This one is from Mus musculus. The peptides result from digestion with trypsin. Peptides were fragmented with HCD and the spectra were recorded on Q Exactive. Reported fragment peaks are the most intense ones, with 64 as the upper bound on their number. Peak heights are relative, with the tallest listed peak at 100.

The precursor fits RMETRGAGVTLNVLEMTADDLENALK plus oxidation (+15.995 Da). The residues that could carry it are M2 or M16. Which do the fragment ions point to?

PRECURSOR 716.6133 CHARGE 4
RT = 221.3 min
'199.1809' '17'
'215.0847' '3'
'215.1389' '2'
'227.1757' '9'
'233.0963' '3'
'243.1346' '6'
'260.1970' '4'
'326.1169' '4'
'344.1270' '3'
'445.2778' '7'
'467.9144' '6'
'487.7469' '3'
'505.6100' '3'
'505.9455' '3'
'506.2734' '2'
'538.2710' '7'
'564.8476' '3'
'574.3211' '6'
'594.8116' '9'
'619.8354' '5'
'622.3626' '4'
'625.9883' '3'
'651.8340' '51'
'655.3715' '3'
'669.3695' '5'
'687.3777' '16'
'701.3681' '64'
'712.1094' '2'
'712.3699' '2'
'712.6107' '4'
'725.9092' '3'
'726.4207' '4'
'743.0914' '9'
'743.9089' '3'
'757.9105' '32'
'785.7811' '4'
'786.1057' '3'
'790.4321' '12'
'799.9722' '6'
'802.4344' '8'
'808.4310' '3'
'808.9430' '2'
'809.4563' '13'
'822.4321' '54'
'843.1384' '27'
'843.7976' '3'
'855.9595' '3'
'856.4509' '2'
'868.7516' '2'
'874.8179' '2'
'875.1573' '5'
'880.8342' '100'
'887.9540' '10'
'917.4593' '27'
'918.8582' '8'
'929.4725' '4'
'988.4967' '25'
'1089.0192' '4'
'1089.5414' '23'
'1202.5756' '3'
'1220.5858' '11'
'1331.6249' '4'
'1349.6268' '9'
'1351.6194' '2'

The site turns out to be M2: RM(+15.99)ETRGAGVTLNVLEMTADDLENALK. Compatible with b12++ at 651.8340, b13++ at 701.3681 and b15++ at 822.4321: M2. Not compatible: M16.

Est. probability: 0.99
Fragment matches:
m/z 701.3681: b13++
m/z 822.4321: b15++
m/z 651.8340: b12++
m/z 757.9105: b14++
m/z 917.4593: y8
m/z 988.4967: y9
m/z 1089.5414: y10
m/z 1220.5858: y11
m/z 887.9540: b16++
m/z 594.8116: b11++
m/z 1349.6268: y12
m/z 802.4344: y7
m/z 538.2710: b10++
m/z 445.2778: y4
m/z 467.9144: b13+++
m/z 574.3211: y5
m/z 243.1346: internal LE
m/z 1331.6249: y12-H2O
m/z 929.4725: b17-H2O++
m/z 1089.0192: b20++
m/z 260.1970: y2
m/z 215.0847: internal MT-H2O
m/z 505.9455: b14+++ M+1
m/z 625.9883: b17+++
m/z 505.6100: b14+++
m/z 233.0963: internal MT
m/z 1202.5756: y11-H2O
m/z 487.7469: b9++
m/z 712.1094: precursor-H2O++++
m/z 215.1389: internal TL
m/z 868.7516: b24+++